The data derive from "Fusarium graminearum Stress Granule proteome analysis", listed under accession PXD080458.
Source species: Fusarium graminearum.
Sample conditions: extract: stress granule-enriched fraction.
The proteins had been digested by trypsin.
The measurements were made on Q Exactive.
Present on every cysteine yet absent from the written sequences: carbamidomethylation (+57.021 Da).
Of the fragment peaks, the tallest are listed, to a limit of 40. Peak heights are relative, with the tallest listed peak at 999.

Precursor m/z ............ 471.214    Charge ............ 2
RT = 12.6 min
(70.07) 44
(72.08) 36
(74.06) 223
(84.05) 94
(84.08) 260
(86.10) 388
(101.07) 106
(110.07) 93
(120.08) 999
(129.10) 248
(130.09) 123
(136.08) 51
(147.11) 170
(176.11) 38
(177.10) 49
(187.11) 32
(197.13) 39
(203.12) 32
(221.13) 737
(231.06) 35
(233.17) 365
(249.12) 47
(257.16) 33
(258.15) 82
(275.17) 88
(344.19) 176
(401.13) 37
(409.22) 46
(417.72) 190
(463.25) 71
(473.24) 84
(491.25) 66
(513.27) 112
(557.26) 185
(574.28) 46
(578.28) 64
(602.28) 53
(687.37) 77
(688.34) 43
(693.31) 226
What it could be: {"TFDDSTQK": "firm"}
PTMs: none; Share of listed intensity explained: 61%; Backbone bonds with an ion: 5 of 7; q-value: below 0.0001; Protein match: J domain-containing protein (FUG_LOCUS89396, A0A2H3HA84); Residues: 219-226; Residues whose order the peaks leave open: T1-F2, S5-T6
Fragment ions: 74.06 -> a1, 84.05 -> immonium Q-17, 84.08 -> immonium K-17, 101.07 -> immonium Q, 120.08 -> immonium F, 129.10 -> y1-18, 130.09 -> y1-17, 147.11 -> y1, 221.13 -> a2, 231.06 -> int. DD, 249.12 -> b2, 257.16 -> y2-18, 258.15 -> y2-17, 275.17 -> y2, 463.25 -> y4, 578.28 -> y5, 693.31 -> y6